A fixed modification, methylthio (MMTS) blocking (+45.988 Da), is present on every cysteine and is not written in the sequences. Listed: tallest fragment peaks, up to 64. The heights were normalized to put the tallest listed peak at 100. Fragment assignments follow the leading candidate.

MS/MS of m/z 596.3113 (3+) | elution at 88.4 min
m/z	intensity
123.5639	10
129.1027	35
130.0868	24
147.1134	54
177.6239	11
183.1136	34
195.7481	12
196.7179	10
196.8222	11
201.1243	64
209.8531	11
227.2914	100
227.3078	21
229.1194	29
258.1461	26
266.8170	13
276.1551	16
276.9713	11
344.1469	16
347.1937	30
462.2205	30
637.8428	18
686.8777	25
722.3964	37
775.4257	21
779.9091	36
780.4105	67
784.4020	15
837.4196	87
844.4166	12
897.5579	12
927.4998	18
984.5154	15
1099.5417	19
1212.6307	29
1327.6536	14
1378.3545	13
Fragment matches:
147.1134  y(1) +K
276.1551  y(2) +E
347.1937  y(3) +A
462.2205  y(4) +D
775.4257  y(7) +SII
686.8777  y(12) 2+
722.3964  y(13) 2+ +A
779.9091  y(14) 2+ +D
837.4196  y(15) 2+ +D
229.1194  b(2) +LD
344.1469  b(3) +D
784.4020  b(7)
1099.5417  b(10) +VES
1212.6307  b(11) +I
129.1027  y(1)-H2O
130.0868  y(1)-NH3
258.1461  y(2)-H2O
201.1243  a(2)
780.4105  y(14) 2+ 13C
Candidate peptides: {"LDDAVNRVESIIDAEK": "very high"}
PTMs: none
Theoretical neutral mass: 1785.9109 Da
Error: +0.7 ppm
Matched intensity: 66%
Cleavages seen: 12 of 15
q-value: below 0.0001
Observed mass: 1785.912 Da

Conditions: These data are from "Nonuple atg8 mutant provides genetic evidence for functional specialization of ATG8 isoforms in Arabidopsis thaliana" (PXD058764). Sample organism: Arabidopsis thaliana. Proteolysis was carried out with trypsin. Setup: Orbitrap Exploris 480, HCD.